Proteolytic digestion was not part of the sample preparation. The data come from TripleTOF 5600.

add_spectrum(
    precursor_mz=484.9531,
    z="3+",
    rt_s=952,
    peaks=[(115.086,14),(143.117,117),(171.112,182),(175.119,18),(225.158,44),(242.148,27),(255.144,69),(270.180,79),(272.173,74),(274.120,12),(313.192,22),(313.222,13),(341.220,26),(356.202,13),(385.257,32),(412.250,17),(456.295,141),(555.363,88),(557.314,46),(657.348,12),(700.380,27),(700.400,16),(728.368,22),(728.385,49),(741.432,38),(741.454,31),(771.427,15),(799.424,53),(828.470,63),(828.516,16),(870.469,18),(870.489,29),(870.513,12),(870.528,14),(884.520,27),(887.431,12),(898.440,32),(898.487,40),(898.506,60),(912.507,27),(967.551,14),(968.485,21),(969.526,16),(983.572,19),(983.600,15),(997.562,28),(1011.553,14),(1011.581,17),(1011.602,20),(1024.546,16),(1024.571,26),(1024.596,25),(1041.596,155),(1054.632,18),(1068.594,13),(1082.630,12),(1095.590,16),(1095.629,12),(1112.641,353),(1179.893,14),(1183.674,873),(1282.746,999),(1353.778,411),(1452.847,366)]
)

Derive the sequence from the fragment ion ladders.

Precursor m/z = 484.9531, charge = 3+, neutral mass = 1451.837 Da.

With water plus a proton (19.018) as the starting point, the y ladder from the C-terminus reads:
y1 175.119: +156.101 = R
y2 272.173: +97.054 = P
y3 385.257: +113.084 = L/I
y4 456.295: +71.038 = A
y5 555.363: +99.068 = V
y6 741.432: +186.069 = W
y7 828.470: +87.038 = S
y9 1041.596: +213.126 = maybe G + R, or N + V; order not shown
y10 1112.641: +71.045 = A
y11 1183.674: +71.033 = A
y12 1282.746: +99.072 = V
y13 1353.778: +71.032 = A
Taking the last y ion from MH+ leaves 99.07 = V

Take a proton (1.007) as the start and read the b series from the N-terminus:
b2 171.112: +170.105 = maybe A + V, or G + L/I; order not shown
b3 270.180: +99.068 = V
b4 341.220: +71.040 = A
b5 412.250: +71.030 = A
b ion 898.487: +486.237 = residues left unassigned
b ion 997.562: +99.075 = V
b ion 1068.594: +71.032 = A
Taking water and the last b ion from MH+ leaves 366.24 = residues left unassigned

Result: VAVAA[213.126 Da]SWVALPR, incomplete where a mass is shown. L is written for L/I.

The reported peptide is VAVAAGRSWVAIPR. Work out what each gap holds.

Gap 213.126 -> GR (213.123)
The whole peptide comes to 1451.836 Da, against 1451.837 measured.

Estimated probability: 99%
Peaks accounted for: a2+ 143.12; b2+ 171.11; y1+ 175.12; internal AVA 242.15; y2-NH3+ 255.14; b3+ 270.18; y2+ 272.17; internal SW 274.12; b7++ 313.19; a4+ 313.22; b4+ 341.22; internal AAGR 356.20; y3+ 385.26; b5+ 412.25; y4+ 456.30; y5+ 555.36; y6+ 741.43; y7+ 828.47; b9+ 898.49; y8-NH3+ 967.55; b10+ 997.56; y9-NH3+ 1024.57; y9+ 1041.60; b11+ 1068.59; y10-NH3+ 1095.59; y10+ 1112.64; y11+ 1183.67; y12+ 1282.75; y13+ 1353.78; p+ 1452.85